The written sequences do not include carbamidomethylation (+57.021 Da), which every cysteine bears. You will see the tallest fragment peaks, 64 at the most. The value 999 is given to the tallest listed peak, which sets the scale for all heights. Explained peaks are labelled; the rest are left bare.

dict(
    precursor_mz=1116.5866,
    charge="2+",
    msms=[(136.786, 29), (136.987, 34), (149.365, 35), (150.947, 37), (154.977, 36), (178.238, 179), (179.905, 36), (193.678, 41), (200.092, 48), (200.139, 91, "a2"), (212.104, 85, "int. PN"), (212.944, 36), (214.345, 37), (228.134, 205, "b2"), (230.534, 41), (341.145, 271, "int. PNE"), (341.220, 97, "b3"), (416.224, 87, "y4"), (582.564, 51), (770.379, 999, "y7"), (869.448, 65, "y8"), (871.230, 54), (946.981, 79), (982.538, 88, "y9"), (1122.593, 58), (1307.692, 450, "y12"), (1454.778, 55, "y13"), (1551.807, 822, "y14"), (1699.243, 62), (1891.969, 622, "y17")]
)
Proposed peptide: NLLPNEPFPEVLVPQEPSGR (0.90)
Elemental formula: C101H158N26O31
Calculated mass: 2231.1586 Da
Mass error: +0.0 ppm
Cleavages seen: 9 of 19
Observed mass: 2231.159 Da
Stretches of unproven order: N1-L2, P4-E6, P9-V11, P14-E16, P17-R20

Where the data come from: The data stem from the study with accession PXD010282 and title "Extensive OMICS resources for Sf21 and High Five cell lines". The study's record names Spodoptera frugiperda and Trichoplusia ni. Conditions of this sample: strain: High Five; material: cells; extract: tryptic peptides, high pH reversed-phase prefractionated; method: MaxQuant Andromeda peak list, HCD FTMS. The digest was prepared with trypsin. Charge deconvolution was applied to those fragments whose charge was readable.